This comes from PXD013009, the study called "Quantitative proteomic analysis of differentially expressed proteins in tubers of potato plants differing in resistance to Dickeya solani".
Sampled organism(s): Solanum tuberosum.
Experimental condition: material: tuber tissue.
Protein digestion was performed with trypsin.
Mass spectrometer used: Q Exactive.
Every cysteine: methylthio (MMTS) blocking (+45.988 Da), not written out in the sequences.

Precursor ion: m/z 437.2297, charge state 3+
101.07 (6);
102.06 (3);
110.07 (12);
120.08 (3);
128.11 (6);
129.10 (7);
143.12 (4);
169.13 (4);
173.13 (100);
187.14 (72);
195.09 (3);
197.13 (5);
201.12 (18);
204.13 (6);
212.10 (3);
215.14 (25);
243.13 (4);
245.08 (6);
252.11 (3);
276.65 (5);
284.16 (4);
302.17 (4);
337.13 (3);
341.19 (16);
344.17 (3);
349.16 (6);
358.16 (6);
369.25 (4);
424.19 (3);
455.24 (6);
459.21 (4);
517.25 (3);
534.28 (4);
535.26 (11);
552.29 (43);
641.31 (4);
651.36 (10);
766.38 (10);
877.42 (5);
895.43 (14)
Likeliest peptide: SLTLEDVPNHGK
Match probability: 99%
Other contenders: none close
Elemental formula: C56H92N16O20
Calculated monoisotopic mass: 1308.6674 Da
Precursor error: -0.1 ppm
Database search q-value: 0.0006
Observed mass: 1308.667 Da
Stretches of unproven order: S1-L2, G11-K12
Ions assigned: 173.13 -> a(2), 187.14 -> int LT-CO, 552.29 -> y(5), 215.14 -> int LT, 201.12 -> b(2), 341.19 -> y(3), 895.43 -> y(8), 110.07 -> imm. H, 535.26 -> y(5)-NH3, 651.36 -> y(6), 766.38 -> y(7), 129.10 -> y(1)-H2O, 349.16 -> int PNH, 455.24 -> y(4), 358.16 -> int LED, 245.08 -> int ED, 204.13 -> y(2), 877.42 -> y(8)-H2O, 197.13 -> int VP, 276.65 -> y(5)^2, 459.21 -> int TLED, 284.16 -> b(3)-H2O, 243.13 -> int LE, 641.31 -> b(6)-H2O, 302.17 -> b(3), 102.06 -> imm. E, 195.09 -> int HG, 212.10 -> int PN, 252.11 -> int NH